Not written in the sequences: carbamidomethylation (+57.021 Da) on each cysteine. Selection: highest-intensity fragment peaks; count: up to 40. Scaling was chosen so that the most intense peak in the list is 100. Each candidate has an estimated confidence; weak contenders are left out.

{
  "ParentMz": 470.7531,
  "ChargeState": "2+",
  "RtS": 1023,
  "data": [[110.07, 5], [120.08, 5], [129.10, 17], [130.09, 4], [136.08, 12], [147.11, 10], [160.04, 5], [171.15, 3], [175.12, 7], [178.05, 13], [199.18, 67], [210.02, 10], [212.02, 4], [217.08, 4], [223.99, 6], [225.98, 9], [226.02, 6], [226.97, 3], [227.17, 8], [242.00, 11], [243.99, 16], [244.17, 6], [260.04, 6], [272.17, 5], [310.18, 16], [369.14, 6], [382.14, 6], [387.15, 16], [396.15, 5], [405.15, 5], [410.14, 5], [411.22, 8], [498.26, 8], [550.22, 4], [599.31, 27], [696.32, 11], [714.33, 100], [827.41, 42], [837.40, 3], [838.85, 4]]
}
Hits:
1) LLDTSTYK | firm, 99%
Mods: none
Formula: C42H69N9O15
Theoretical neutral mass: 939.4913 Da
Error: +0.4 ppm
Explained intensity: 66%
Bond coverage: 7 of 7
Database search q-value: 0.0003
Protein: Phosphomevalonate kinase (PMVK, Q15126)
Residues: 62-69
Taxon: Homo sapiens
Neutral mass: 939.492 Da
Identified fragments: 147.11 is y1, 310.18 is y2, 411.22 is y3, 498.26 is y4, 599.31 is y5, 714.33 is y6, 827.41 is y7, 227.17 is b2, 129.10 is y1-18, 130.09 is y1-17, 696.32 is y6-18, 199.18 is a2, 217.08 is internal DT, 136.08 is Y immonium

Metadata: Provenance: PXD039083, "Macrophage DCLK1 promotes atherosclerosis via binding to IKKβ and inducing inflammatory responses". In terms of species, the sample is from Homo sapiens. The study asks how macrophage DCLK1 promotes atherosclerosis. Proteins binding DCLK1 were identified by anti-Flag co-immunoprecipitation from 293T cells transfected with Flag-DCLK1, with IgG as negative control, followed by LC-MS/MS. Conditions of this sample: strain: HEK293T; material: cell lysate immunoprecipitate; genotype: Flag-DCLK1 overexpression; extract: co-immunoprecipitation. The enzyme used for digestion was trypsin. The mass spectrometer used was Q Exactive Plus, with HCD as the fragmentation method.